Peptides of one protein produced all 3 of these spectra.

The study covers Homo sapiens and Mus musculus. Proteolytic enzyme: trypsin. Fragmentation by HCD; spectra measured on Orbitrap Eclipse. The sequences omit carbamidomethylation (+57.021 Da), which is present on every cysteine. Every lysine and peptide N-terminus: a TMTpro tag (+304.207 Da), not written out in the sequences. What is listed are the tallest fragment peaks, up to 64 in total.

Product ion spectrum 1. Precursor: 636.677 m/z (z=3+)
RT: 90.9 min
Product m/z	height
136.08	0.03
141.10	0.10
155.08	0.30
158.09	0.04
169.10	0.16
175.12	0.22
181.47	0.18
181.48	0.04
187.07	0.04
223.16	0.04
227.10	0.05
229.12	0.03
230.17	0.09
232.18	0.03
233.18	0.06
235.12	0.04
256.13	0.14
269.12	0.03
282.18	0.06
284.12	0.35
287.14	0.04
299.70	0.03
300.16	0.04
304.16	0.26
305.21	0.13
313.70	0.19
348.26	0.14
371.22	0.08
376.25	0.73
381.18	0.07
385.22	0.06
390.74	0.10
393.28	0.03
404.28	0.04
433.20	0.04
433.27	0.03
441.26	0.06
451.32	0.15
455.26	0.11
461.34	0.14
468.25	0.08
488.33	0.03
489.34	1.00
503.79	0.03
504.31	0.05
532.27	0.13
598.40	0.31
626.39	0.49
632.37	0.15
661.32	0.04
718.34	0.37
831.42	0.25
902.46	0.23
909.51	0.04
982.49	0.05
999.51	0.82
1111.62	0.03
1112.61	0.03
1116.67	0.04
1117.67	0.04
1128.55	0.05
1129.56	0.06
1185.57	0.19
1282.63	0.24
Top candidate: ALHPGEPALGEVEER
ID confidence: near certain
Peak annotations: 141.10 is int(PA-28), 155.08 is int(PG), 158.09 is y1-17, 169.10 is int(PA), 175.12 is y1, 187.07 is int(GE), 227.10 is int(EP), 229.12 is int(EV), 235.12 is int(HP), 282.18 is int(PAL), 284.12 is int(PGE), 287.14 is y2-17, 300.16 is int(LGE), 304.16 is y2, 305.21 is tag ion, 313.70 is b3^2+, 348.26 is a1, 376.25 is b1, 381.18 is int(PGEP), 390.74 is b5^2+, 433.20 is y3, 455.26 is b6^2+, 461.34 is a2, 468.25 is int(PALGE), 489.34 is b2, 503.79 is b7^2+, 532.27 is y4, 598.40 is a3, 626.39 is b3, 661.32 is y5, 718.34 is y6, 831.42 is y7, 902.46 is y8, 909.51 is b6, 982.49 is y9-17, 999.51 is y9, 1128.55 is y10, 1129.56 is y10 isotope, 1185.57 is y11, 1282.63 is y12

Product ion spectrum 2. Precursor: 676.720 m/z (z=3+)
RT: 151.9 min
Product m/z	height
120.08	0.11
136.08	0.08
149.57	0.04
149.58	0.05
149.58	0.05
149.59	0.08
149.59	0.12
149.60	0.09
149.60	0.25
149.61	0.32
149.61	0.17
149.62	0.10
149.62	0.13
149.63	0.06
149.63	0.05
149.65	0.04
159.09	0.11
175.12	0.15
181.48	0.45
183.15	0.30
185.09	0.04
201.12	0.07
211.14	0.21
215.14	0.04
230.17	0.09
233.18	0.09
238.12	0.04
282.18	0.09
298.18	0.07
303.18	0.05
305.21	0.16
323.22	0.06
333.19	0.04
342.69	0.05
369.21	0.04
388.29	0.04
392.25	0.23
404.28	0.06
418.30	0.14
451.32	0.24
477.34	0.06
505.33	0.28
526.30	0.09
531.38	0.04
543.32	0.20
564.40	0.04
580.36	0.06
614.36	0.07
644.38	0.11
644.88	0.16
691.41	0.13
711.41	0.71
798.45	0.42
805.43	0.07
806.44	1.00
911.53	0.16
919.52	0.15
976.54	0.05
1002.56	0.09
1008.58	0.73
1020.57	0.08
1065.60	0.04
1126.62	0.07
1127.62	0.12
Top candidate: SLWDLTPLSPAPLASR
ID confidence: near certain
Peak annotations: 159.09 is W immonium, 175.12 is y1, 183.15 is int(PL-28), 185.09 is int(SP), 201.12 is int(LS), 211.14 is int(PL), 215.14 is int(LT), 282.18 is int(APL), 298.18 is int(PLS), 305.21 is tag ion, 333.19 is y3, 369.21 is int(LSPA), 392.25 is b1, 477.34 is a2, 505.33 is b2, 526.30 is y5-17, 543.32 is y5, 614.36 is y6, 691.41 is b3, 711.41 is y7, 798.45 is y8, 806.44 is b4, 911.53 is y9, 919.52 is b5, 1002.56 is b6-18, 1008.58 is y10, 1020.57 is b6

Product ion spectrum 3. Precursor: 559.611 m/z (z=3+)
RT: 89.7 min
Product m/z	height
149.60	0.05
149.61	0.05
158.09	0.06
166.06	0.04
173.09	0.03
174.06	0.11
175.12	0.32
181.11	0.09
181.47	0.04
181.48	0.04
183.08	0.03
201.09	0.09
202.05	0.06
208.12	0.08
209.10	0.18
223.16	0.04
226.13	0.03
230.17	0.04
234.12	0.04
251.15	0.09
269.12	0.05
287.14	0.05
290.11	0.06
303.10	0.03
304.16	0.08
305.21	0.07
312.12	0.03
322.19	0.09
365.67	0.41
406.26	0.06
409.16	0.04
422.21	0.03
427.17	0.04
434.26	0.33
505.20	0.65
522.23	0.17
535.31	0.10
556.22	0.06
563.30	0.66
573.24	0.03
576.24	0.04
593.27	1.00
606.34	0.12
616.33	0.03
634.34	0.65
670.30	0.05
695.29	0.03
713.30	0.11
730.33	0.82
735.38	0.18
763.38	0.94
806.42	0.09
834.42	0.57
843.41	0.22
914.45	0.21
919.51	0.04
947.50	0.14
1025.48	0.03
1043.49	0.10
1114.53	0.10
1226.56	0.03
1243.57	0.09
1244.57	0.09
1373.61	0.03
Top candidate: EEAEALHAW(+31.99)ER
ID confidence: very likely
Peak annotations: 158.09 is y1-17, 173.09 is int(EA-28), 175.12 is y1, 181.11 is int(HA-28), 183.08 is int(EA-18), 201.09 is int(EA), 209.10 is int(HA), 223.16 is int(LH-28), 251.15 is int(LH), 287.14 is y2-17, 290.11 is int(AW(+31.99)), 304.16 is y2, 305.21 is tag ion, 322.19 is int(ALH), 365.67 is y5^2+, 406.26 is a1, 422.21 is y6^2+, 427.17 is int(HAW(+31.99)), 434.26 is b1, 505.20 is y3-17, 522.23 is y3, 535.31 is a2, 556.22 is int(HAW(+31.99)E), 563.30 is b2, 576.24 is y4-17, 593.27 is y4, 606.34 is a3, 616.33 is b3-18, 634.34 is b3, 713.30 is y5-17, 730.33 is y5, 735.38 is a4, 763.38 is b4, 806.42 is a5, 834.42 is b5, 843.41 is y6, 914.45 is y7, 919.51 is a6, 947.50 is b6, 1025.48 is y8-18, 1043.49 is y8, 1114.53 is y9, 1243.57 is y10, 1244.57 is y10 isotope

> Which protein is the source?
Microtubule-associated protein 1A (Map1a, Q9QYR6, Mus musculus).